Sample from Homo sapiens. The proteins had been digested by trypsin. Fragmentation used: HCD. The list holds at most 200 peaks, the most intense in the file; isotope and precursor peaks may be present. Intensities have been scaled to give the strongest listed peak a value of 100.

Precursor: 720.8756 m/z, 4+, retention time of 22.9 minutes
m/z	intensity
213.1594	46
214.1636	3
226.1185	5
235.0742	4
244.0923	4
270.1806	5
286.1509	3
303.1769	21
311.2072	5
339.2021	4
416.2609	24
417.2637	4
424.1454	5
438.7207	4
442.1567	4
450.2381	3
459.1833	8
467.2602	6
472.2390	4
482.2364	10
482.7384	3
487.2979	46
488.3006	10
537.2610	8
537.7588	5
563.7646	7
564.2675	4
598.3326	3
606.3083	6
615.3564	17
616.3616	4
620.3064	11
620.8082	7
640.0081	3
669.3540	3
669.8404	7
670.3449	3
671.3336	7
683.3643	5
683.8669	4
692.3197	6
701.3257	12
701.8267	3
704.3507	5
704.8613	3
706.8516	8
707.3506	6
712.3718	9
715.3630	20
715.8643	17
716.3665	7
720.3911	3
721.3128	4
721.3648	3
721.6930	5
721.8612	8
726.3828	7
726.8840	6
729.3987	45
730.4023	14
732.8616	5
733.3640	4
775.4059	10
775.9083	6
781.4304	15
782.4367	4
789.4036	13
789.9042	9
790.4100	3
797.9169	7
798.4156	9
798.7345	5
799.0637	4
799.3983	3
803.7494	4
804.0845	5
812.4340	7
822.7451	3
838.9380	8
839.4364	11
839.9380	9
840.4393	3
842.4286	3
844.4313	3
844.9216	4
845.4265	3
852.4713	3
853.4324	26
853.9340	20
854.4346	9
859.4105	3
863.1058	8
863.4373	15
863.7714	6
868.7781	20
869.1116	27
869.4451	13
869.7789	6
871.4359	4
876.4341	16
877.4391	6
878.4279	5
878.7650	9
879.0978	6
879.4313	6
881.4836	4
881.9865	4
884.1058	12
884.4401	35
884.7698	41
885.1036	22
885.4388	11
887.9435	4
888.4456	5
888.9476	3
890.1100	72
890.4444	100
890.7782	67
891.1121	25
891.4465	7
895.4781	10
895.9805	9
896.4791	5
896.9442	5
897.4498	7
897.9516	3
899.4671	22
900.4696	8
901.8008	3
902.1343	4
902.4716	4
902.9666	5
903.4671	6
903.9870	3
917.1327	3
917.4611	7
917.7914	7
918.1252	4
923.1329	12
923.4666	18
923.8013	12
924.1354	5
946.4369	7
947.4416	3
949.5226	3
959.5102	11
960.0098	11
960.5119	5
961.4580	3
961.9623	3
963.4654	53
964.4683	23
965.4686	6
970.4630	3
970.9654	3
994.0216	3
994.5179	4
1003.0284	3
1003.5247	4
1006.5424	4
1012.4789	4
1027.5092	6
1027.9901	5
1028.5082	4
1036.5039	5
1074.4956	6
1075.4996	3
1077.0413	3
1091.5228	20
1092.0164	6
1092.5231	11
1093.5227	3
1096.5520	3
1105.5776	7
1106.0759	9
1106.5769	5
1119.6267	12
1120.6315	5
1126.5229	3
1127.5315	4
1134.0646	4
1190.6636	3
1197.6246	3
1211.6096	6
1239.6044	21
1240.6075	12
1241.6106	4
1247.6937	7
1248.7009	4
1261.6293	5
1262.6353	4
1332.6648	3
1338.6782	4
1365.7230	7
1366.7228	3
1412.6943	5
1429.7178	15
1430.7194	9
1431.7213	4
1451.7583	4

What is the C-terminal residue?
The residue is arginine (R).

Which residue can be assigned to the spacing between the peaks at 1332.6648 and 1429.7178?
It works out to 97.0530, which fits proline (P) (residue mass 97.0528).

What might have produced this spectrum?
LVGSDQAPGRDKNIPAGLQSM(ox)NQALQR (confidence 99%)

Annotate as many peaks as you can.
213.1594 b2, 214.1636 b2+i, 226.1185 APG internal, 235.0742 SM(ox) internal, 244.0923 DQ internal, 270.1806 b3, 286.1509 y2-NH3, 303.1769 y2, 339.2021 b4-H2O, 416.2609 y3, 417.2637 y3+i, 438.7207 y7²⁺, 450.2381 y8-CH4SO²⁺, 467.2602 PAGLQ internal, 472.2390 b5, 482.2364 y8²⁺, 482.7384 y8²⁺+i, 487.2979 y4, 488.3006 y4+i, 537.2610 y9-H2O²⁺, 537.7588 y9-H2O²⁺+i, 598.3326 y5-NH3, 615.3564 y5, 616.3616 y5+i, 640.0081 b19³⁺, 669.8404 b13²⁺, 670.3449 b13²⁺+i, 671.3336 b7, 683.3643 y13-CH4SO²⁺, 683.8669 y13-CH4SO²⁺+i, 706.8516 y13-NH3²⁺, 707.3506 y13-NH3²⁺+i, 712.3718 y6-NH3, 715.3630 y13²⁺, 715.8643 y13²⁺+i, 716.3665 y13²⁺+2i, 726.3828 b14²⁺, 726.8840 b14²⁺+i, 729.3987 y6, 730.4023 y6+i, 798.7345 b23³⁺, 799.0637 b23³⁺+i, 799.3983 b23³⁺+2i, 803.7494 y22³⁺, 804.0845 y22³⁺+i, 812.4340 y7-CH4SO, 838.9380 b17²⁺, 839.4364 b17²⁺+i, 839.9380 b17²⁺+2i, 840.4393 b17²⁺+3i, 859.4105 y7-NH3, 876.4341 y7, 877.4391 y7+i, 890.1100 y25³⁺, 890.4444 y25³⁺+i, 890.7782 y25³⁺+2i, 891.1121 y25³⁺+3i, 895.4781 b18²⁺, 895.9805 b18²⁺+i, 896.4791 b18²⁺+2i, 899.4671 y8-CH4SO, 900.4696 y8-CH4SO+i, 923.1329 y26³⁺, 923.4666 y26³⁺+i, 923.8013 y26³⁺+2i, 924.1354 y26³⁺+3i, 946.4369 y8-NH3, 947.4416 y8-NH3+i, 959.5102 b19²⁺, 960.0098 b19²⁺+i, 960.5119 b19²⁺+2i, 963.4654 y8, 964.4683 y8+i, 965.4686 y8+2i, 994.0216 b20-H2O²⁺, 994.5179 b20-H2O²⁺+i, 1003.0284 b20²⁺, 1003.5247 b20²⁺+i, 1074.4956 y9-NH3, 1075.4996 y9-NH3+i, 1091.5228 y9, 1092.5231 y9+i, 1093.5227 y9+2i, 1105.5776 y20²⁺, 1106.0759 y20²⁺+i, 1106.5769 y20²⁺+2i, 1197.6246 y11-CH4SO, 1261.6293 y11, 1262.6353 y11+i, 1332.6648 y12, 1338.6782 b13, 1365.7230 y13-CH4SO, 1366.7228 y13-CH4SO+i, 1412.6943 y13-NH3, 1429.7178 y13, 1430.7194 y13+i, 1431.7213 y13+2i, 1451.7583 b14